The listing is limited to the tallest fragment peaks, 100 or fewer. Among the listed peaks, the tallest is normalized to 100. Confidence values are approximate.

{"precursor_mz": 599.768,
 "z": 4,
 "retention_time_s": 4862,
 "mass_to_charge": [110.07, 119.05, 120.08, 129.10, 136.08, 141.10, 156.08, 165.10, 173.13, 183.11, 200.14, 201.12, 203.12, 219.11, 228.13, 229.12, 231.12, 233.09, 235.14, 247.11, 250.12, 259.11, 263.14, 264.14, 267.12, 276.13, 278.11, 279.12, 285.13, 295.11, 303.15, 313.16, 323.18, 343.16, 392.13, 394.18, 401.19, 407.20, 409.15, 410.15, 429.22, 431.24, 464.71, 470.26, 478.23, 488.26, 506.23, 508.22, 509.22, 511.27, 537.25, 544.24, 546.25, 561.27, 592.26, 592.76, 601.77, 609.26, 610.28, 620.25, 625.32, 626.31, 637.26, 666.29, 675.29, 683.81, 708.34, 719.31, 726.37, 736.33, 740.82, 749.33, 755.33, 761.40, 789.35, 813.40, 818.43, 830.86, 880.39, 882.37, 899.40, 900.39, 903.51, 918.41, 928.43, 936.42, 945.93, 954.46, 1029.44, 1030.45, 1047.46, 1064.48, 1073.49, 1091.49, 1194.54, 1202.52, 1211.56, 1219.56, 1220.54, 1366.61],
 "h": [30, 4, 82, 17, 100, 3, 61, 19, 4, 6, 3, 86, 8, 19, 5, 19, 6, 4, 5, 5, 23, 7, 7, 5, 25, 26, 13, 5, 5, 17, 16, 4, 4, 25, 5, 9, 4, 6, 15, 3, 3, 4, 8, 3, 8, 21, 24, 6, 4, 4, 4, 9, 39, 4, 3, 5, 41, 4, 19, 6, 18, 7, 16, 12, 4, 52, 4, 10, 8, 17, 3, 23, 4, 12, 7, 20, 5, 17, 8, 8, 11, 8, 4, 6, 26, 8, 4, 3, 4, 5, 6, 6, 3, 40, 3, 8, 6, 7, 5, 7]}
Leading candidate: DLNYMVYMFQYDSTHGKFH
Confidence: 99%
Molecular formula: C110H150N26O31S2
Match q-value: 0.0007
Species: Homo sapiens
Precursor neutral mass: 2395.043 Da
Order not fixed by the main ion series: D1-L2
Peak identities:
y1+	156.08
y2+	303.15
y3+	431.24
y4+	488.26
y5+	625.32
y5++	313.16
y6+	726.37
y7+	813.40
y7++	407.20
y8+	928.43
y8++	464.71
y9+	1091.49
y9++	546.25
y10+	1219.56
y10++	610.28
y11+	1366.61
y11++	683.81
y12++	749.33
y13++	830.86
y14++	880.39
b2+	229.12
b3+	343.16
b4+	506.23
b5+	637.26
b6+	736.33
b7+	899.40
b8+	1030.45
b17++	1047.46
y2-H2O+	285.13
y9-H2O+	1073.49
y9-H2O++	537.25
y10-NH3+	1202.52
y10-NH3++	601.77
y11-NH3++	675.29
y12-NH3++	740.82
b5-NH3+	620.25
b6-NH3+	719.31
b7-NH3+	882.37
a2+	201.12
a4+	478.23
a6+	708.34
int(LN-CO)	200.14
int(MV-CO)	203.12
int(LN)	228.13
int(MV)	231.12
int(VY-CO)	235.14
int(NY-CO)	250.12
int(VY)	263.14
int(YM-CO)	267.12
int(FQ)	276.13
int(NY)	278.11
int(YM)	295.11
int(HGK)	323.18
int(YMV)	394.18
int(NYM)	409.15
int(NYMV)	508.22
imm H	110.07
imm F	120.08
imm Y	136.08

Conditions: Species in the dataset: Escherichia coli and Homo sapiens. Experimental condition: strain: A549; material: cells. Protease digestion: not performed. Peptides were fragmented with HCD and the spectra were recorded on Orbitrap Exploris 480.